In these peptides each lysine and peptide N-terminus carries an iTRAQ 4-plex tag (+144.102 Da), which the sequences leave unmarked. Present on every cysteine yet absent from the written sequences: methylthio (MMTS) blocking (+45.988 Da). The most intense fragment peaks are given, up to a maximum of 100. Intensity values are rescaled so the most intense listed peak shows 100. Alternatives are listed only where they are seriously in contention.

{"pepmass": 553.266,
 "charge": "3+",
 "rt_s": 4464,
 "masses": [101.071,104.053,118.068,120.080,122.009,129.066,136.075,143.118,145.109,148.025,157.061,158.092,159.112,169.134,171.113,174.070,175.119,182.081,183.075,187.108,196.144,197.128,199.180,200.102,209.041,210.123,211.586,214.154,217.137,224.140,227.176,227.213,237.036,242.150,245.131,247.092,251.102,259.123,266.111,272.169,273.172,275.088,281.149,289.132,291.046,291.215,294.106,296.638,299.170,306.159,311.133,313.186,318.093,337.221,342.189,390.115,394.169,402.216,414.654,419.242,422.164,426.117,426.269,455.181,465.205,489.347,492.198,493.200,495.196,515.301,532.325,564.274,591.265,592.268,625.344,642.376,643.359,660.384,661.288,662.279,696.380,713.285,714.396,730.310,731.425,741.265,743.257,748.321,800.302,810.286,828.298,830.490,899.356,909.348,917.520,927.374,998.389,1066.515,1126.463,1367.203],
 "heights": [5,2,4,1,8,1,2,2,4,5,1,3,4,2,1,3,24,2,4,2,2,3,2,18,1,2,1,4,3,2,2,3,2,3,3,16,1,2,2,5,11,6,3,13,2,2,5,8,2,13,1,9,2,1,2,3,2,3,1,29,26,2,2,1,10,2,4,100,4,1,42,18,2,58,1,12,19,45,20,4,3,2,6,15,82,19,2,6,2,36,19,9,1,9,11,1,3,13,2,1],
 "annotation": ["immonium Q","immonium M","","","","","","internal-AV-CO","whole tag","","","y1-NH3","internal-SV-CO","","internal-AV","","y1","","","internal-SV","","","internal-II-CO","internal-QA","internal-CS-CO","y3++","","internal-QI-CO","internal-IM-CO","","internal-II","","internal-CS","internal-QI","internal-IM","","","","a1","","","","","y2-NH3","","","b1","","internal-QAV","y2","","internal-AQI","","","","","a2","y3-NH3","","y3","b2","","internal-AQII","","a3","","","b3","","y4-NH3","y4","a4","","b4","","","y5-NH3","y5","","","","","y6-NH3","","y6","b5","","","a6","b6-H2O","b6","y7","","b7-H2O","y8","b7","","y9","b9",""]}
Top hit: CQAVCSVAQIIMR
Assignment confidence: 99%
Other contenders: none close
Chemical formula: C64[13C]3H120N19[15N]O18S5 | Monoisotopic mass: 1656.7764 Da | Bond coverage: 12 of 12 | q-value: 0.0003 | Residues the ladder does not order: none

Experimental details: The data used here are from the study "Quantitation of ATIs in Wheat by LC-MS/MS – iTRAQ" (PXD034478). Species in the dataset: Triticum aestivum and Triticum turgidum subsp. durum. Recorded for this sample: material: wholemeal flour (grain); extract: total extractable protein (50% 1-propanol, Tris-HCl, DTT), tryptic peptides; itraq mix: control cultivar (114, 116) and ATI-silenced line (115, 117). The proteins were cleaved with trypsin. Acquisition was done on Q Exactive HF.